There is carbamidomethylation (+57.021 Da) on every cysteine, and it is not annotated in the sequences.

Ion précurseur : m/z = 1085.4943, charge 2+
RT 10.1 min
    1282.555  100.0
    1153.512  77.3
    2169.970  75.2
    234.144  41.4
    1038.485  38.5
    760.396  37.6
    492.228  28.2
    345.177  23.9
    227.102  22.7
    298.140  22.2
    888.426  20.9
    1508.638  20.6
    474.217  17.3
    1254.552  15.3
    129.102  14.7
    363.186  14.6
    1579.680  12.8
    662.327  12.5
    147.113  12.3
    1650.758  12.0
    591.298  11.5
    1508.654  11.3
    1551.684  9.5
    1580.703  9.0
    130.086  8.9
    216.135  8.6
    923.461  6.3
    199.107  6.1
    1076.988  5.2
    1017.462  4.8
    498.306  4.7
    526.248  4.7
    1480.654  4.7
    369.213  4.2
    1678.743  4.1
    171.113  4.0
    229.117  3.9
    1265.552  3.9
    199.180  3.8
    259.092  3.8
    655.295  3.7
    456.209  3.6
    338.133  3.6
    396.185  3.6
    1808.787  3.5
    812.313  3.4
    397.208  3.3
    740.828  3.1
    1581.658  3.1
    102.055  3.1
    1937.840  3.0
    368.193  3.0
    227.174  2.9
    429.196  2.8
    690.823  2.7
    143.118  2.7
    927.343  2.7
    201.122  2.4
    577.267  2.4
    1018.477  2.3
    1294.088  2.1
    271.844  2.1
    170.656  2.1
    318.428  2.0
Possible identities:
- LLDRFDYDDEPEAVEESK (confidence 99%)
Molecular formula: C94H140N22O37; Monoisotopic mass: 2168.9750 Da; Mass error: -0.4 ppm; Matched intensity: 90%; Bond coverage: 13 of 17; Measured neutral mass: 2168.974 Da; Residues whose order the peaks leave open: D3-R4, F5-D6, P11-E12
Ion assignments:
ion	m/z
imm E	102.06
y1-H2O	129.10
y1-NH3	130.09
int. AV-CO	143.12
y1	147.11
int. AV	171.11
int. EP-CO	199.11
a2	199.18
int. LD-CO	201.12
y2-H2O	216.14
int. EP	227.10
b2	227.17
int. LD	229.12
y2	234.14
int. EE	259.09
int. PEA	298.14
y3-H2O	345.18
y3	363.19
int. PEAV	397.21
int. EAVE	429.20
y4-H2O	474.22
y4	492.23
b4	498.31
int. PEAVE	526.25
b9^2+	577.27
y5	591.30
int. PEAVEE	655.30
y6	662.33
b6	760.40
y8	888.43
b7	923.46
y9	1017.46
b8	1038.49
p-NH3^2+	1076.99
b9	1153.51
a10	1254.55
b10	1282.56
a12	1480.65
b12	1508.65
a13	1551.68
b13	1579.68
a14	1650.76
b14	1678.74
p	2169.97

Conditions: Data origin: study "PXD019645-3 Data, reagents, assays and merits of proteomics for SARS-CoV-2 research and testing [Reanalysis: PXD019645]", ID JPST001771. Conditions of this sample: material: cells. Protease: trypsin. The mass spectrometer used for acquisition was Orbitrap Fusion Lumos.